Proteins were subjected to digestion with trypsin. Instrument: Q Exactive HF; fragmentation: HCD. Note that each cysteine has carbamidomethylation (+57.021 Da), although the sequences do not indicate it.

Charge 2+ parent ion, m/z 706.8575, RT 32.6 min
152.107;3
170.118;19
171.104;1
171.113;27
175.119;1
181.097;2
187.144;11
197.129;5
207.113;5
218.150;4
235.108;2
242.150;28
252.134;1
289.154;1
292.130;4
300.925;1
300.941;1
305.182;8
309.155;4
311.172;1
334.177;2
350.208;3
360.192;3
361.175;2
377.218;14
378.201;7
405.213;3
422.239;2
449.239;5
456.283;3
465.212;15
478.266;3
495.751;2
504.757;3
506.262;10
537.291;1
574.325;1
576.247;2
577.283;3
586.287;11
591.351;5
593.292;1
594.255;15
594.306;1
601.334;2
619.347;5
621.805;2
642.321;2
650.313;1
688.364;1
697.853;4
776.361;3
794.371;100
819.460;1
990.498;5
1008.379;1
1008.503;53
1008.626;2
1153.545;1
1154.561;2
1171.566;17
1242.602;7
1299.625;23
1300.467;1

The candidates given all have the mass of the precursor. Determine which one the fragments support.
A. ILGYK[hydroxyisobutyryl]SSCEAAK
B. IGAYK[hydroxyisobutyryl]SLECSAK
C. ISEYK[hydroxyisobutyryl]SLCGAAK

Candidate B, IGAYK[hydroxyisobutyryl]SLECSAK. Matching the b and y ions to the spectrum gives 3 for A, 18 for B and 3 for C.

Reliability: highly likely
Peaks accounted for: {"y7": 794.371, "y8": 1008.503, "b3": 242.150, "b2": 171.113, "y11": 1299.625, "y9": 1171.566, "y4": 465.212, "y5": 594.255, "a4": 377.218, "y9^2+": 586.287, "internal-GAYK[hydroxyisobutyryl]": 506.262, "y3": 305.182, "y10": 1242.602, "internal-YK[hydroxyisobutyryl]": 378.201, "internal-AY-CO": 207.113, "internal-AYK[hydroxyisobutyryl]": 449.239, "a5": 591.351, "b5": 619.347, "y8-H2O": 990.498, "y2": 218.150, "precursor-H2O^2+": 697.853, "internal-GAY": 292.130, "b4": 405.213, "y9-H2O^2+": 577.283, "y7-H2O": 776.361, "y8^2+": 504.757, "internal-YK[hydroxyisobutyryl]-CO": 350.208, "internal-AY": 235.108, "b5-H2O": 601.334, "y5-H2O": 576.247, "y8-H2O^2+": 495.751, "y10^2+": 621.805, "b6-H2O": 688.364, "y9-H2O": 1153.545, "y11^2+": 650.313, "b7": 819.460}